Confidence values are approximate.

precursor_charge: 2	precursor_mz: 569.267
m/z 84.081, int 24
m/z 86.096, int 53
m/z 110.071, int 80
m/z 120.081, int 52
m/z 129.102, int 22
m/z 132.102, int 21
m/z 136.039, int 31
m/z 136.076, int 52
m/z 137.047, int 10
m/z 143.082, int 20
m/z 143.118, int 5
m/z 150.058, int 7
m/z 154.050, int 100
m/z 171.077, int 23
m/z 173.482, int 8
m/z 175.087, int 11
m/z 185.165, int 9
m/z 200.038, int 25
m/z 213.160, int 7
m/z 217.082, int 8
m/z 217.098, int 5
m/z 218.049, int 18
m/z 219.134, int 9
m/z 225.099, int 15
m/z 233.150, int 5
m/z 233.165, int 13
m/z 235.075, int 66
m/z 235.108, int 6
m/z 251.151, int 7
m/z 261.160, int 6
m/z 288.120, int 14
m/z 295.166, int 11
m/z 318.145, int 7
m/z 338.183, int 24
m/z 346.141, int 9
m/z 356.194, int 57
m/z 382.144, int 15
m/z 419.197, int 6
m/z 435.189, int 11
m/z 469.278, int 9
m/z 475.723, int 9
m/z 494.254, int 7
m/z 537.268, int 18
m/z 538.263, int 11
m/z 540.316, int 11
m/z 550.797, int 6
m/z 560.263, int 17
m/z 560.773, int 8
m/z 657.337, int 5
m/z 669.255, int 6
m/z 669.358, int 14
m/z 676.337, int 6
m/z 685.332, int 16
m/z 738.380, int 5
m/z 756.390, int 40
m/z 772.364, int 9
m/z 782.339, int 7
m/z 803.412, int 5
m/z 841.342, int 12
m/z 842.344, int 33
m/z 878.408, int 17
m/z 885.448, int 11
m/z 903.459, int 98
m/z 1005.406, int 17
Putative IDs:
1) SM(ox)FSEAIHSL	0.99
Molecular formula: C49H76N12O17S
Theoretical neutral mass: 1136.5172 Da
Bond coverage: 8 of 9
Taxon: Homo sapiens
Neutral mass: 1136.519 Da
Fragment annotation: 903.459 is y8, 110.071 is imm(H), 235.075 is b2, 356.194 is y3, 86.096 is imm(L/I), 120.081 is imm(F), 756.390 is y7, 338.183 is y3-H2O, 171.077 is b2-CH4SO, 132.102 is y1, 537.268 is prec-CH4SO^2, 560.263 is prec-H2O^2, 382.144 is b3, 225.099 is int(HS), 669.358 is y6, 288.120 is int(SEA), 540.316 is y5, 435.189 is int(FSEA), 885.448 is y8-H2O, 469.278 is y4, 219.134 is y2, 217.082 is int(SE), 782.339 is b7, 251.151 is int(IH), 318.145 is b3-CH4SO, 669.255 is b6, 235.108 is int(FS), 738.380 is y7-H2O, 217.098 is int(FS-H2O)

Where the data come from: The biological source of the sample is Homo sapiens. The sample: run type: fraction series; strain: SK-N-MC expressing HLA-A*02:01; material: cells; health: Ewing sarcoma; treatment: interferon gamma; dose: 100 IU/mL; time: 24 h; extract: HLA class I peptides (bb7.2 immunoprecipitation); fraction: 4. Enzyme field: none; sample not digested. Setup: Orbitrap Fusion, HCD.